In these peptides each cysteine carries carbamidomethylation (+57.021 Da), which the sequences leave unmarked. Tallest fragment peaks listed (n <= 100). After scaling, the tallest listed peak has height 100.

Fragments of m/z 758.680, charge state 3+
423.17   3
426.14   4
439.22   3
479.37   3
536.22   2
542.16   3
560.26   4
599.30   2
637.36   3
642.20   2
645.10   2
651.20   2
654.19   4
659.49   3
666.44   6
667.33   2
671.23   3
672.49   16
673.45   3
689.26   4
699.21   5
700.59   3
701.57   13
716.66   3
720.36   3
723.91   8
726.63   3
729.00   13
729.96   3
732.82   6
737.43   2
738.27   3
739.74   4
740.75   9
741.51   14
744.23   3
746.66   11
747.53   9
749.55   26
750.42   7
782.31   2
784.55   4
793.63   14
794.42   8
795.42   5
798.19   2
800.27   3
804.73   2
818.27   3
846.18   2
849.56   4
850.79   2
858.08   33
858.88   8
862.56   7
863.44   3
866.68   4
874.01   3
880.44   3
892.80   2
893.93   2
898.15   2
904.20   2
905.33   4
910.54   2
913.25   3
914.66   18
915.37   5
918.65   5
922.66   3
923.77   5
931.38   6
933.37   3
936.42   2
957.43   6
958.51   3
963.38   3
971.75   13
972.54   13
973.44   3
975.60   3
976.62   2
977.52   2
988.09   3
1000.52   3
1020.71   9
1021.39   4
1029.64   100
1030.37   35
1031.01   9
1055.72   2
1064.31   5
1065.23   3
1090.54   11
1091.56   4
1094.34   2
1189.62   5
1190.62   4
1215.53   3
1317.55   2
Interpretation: SEDDLEEIKEEYQNLYEK (99%)
Mods: none
Molecular formula: C98H148N22O40
Theoretical neutral mass: 2273.0223 Da
Matched intensity: 41%
From protein: Annexin (A0A8W8MW14)
Location: 273-290
Organism: Magallana gigas
Explained peaks: 439.22 (y3), 666.44 (y5), 957.43 (y7), 1215.53 (y9), 672.49 (y10++), 729.00 (y11++), 793.63 (y12++), 858.08 (y13++), 914.66 (y14++), 971.75 (y15++), 1029.64 (y16++), 560.26 (b5), 689.26 (b6), 818.27 (b7), 931.38 (b8), 1317.55 (b11), 740.75 (b12++), 1020.71 (y16-H2O++), 667.33 (y5 13C), 958.51 (y7 13C)

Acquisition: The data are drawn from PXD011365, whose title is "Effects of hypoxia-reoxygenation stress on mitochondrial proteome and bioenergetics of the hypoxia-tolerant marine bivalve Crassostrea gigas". Organism of origin: Magallana gigas. Conditions of this sample: material: gill mitochondria; extract: phosphoprotein-enriched mitochondrial proteins. Proteins were digested with trypsin. Expect fragment mass errors of up to 0.5 m/z.